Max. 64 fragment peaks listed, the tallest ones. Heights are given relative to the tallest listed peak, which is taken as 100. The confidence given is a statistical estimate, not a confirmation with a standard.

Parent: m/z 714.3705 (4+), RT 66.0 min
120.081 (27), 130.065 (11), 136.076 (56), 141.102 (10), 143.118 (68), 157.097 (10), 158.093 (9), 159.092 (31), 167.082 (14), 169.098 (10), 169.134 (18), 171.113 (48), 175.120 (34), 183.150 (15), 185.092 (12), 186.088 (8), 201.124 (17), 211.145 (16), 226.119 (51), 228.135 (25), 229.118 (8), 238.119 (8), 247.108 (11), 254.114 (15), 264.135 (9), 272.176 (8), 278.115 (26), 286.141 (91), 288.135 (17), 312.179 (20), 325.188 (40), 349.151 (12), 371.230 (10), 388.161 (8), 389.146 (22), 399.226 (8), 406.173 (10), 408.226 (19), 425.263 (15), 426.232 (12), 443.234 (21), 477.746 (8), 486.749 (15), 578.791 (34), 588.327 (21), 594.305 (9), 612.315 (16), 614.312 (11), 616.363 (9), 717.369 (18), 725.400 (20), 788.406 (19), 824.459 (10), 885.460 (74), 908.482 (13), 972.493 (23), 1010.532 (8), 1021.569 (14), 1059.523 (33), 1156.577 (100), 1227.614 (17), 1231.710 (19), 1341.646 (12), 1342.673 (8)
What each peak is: y1 175.120, y2 312.179, y3 425.263, y4 588.327, y5 717.369, y6 788.406, y7 885.460, y7^2+ 443.234, y8 972.493, y8^2+ 486.749, y9 1059.523, y10 1156.577, y10^2+ 578.791, y11 1227.614, y11^2+ 614.312, y12 1341.646, y23^2+ 1342.673, b2 171.113, b3 286.141, b4 399.226, b8 824.459, b9 1010.532, y1-NH3 158.093, y8-H2O^2+ 477.746, a2 143.118, a4 371.230, internal AP-CO 141.102, internal PS-CO 157.097, internal PS-H2O 167.082, internal AP 169.098, internal LP-CO 183.150, internal PS 185.092, internal NA 186.088, internal VT 201.124, internal LP 211.145, internal PQ 226.119, internal QV 228.135, internal LD 229.118, internal YN 278.115, internal TW 288.135, internal PQV 325.188, internal YNA 349.151, internal QYN 406.173, internal PQVTW 612.315, internal PQVTWI 725.400, immonium Y 136.076, immonium W 159.092
Sequence: GLDLPQVTWIVQYNAPSSPAEYIHR
Match probability: 99%
PTMs: none; Precursor error: +2.8 ppm; Intensity explained: 83%; Bonds covered: 17 of 24; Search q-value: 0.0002; Taxon: Homo sapiens; Precursor neutral mass: 2853.453 Da; Residues the ladder does not order: G1-L2, P5-T8, I10-Y13

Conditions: Species: Homo sapiens. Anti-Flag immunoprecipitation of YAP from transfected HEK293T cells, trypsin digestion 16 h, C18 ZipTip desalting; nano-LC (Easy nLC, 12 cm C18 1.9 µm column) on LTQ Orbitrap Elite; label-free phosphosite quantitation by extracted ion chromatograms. Conditions of this sample: strain: HEK293T; material: cells; genotype: Flag-YAP with HA-TAK1 overexpression; extract: anti-Flag immunoprecipitate (YAP). Proteolysis was carried out with trypsin. Fragmentation was carried out by HCD, with LTQ Orbitrap Elite as the instrument.